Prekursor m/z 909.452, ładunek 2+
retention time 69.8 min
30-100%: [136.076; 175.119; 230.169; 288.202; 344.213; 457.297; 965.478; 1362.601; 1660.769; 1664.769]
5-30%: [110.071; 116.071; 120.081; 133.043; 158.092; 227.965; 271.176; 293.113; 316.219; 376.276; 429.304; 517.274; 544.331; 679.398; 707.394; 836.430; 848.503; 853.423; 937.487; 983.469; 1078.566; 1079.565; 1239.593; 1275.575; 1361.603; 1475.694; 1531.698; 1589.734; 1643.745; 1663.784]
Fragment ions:
175.119 → y1
288.202 → y2
853.423 → y6
1361.603 → y10
344.213 → b1
457.297 → b2
544.331 → b3
707.394 → b4
836.430 → b5
965.478 → b6
1078.566 → b7
158.092 → y1-NH3
271.176 → y2-NH3
316.219 → a1
429.304 → a2
679.398 → a4
937.487 → a6
293.113 → internal YE
133.043 → imm C(cam)
136.076 → imm Y
230.169 → tag ion
1079.565 → b7 M+1
Plausible peptides:
  [TMT6plex]-NISYEELC[Carbamidomethyl]YEIR (confidence 99%)
Mods: a TMT 6/10/11-plex tag on the N-terminus and carbamidomethylation on C8 | Chemical formula: C77[13C]4H125N18[15N]O26S | Backbone bonds with an ion: 9 of 11 | Source protein: Atypical protein kinase C (aPKC, A1Z9X0) | Neutral mass: 1816.889 Da | Order taken from the database: C8-E10

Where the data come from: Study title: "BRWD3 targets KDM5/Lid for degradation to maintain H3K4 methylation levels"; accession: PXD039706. Sample organism: Drosophila melanogaster. Experimental condition: material: embryos; time: 18-24 h after egg laying; extract: anti-HA immunoprecipitation; mixed conditions: BRWD3-HA IP and Oregon-R control IP, 3 replicates each. Proteins were digested with trypsin. Fragmentation was carried out by HCD, with Orbitrap Fusion as the instrument.